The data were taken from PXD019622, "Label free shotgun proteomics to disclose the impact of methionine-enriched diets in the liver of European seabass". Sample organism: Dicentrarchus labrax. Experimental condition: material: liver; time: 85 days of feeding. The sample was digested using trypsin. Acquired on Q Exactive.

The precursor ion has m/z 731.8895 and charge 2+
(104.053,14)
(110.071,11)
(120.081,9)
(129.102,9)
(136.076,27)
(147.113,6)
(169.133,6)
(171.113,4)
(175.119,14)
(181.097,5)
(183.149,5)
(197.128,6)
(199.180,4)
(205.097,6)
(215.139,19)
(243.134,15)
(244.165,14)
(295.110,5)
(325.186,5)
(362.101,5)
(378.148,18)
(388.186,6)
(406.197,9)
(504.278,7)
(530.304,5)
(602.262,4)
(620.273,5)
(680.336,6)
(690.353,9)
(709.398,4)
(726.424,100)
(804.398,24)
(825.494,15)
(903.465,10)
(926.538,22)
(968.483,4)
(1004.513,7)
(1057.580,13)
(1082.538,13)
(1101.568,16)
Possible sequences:
#1 EIYMTVPVGAAGVR | 99%
Calculated monoisotopic mass: 1461.7650 Da | Precursor mass error: -0.4 ppm | Matched intensity: 60% | Bond coverage: 7 of 13 | From protein: APOBEC1 complementation factor (a1cf, A0A8C4F0L1) | Protein positions: 409-422 | Protein's organism: Dicentrarchus labrax | Measured neutral mass: 1461.764 Da
Interpreted peaks:
(104.053,14) "Imm-M"
(110.071,11) "unknown"
(120.081,9) "unknown"
(129.102,9) "unknown"
(136.076,27) "Imm-Y"
(147.113,6) "unknown"
(169.133,6) "int VP-CO"
(171.113,4) "unknown"
(175.119,14) "y1"
(181.097,5) "unknown"
(183.149,5) "unknown"
(197.128,6) "int VP"
(199.180,4) "unknown"
(205.097,6) "unknown"
(215.139,19) "a2"
(243.134,15) "b2"
(244.165,14) "unknown"
(295.110,5) "int YM"
(325.186,5) "int PVGA"
(362.101,5) "unknown"
(378.148,18) "unknown"
(388.186,6) "b3-H2O"
(406.197,9) "b3"
(504.278,7) "unknown"
(530.304,5) "y6"
(602.262,4) "unknown"
(620.273,5) "b5-H2O"
(680.336,6) "unknown"
(690.353,9) "unknown"
(709.398,4) "y8-NH3"
(726.424,100) "y8"
(804.398,24) "unknown"
(825.494,15) "y9"
(903.465,10) "unknown"
(926.538,22) "y10"
(968.483,4) "unknown"
(1004.513,7) "unknown"
(1057.580,13) "y11"
(1082.538,13) "unknown"
(1101.568,16) "unknown"
Likely also present: MDDPTVNWSLER [z=2] - b3 362.101, y4 504.278, y5 690.353, y6 804.398, y7 903.465, y8 1004.513, y9 1101.568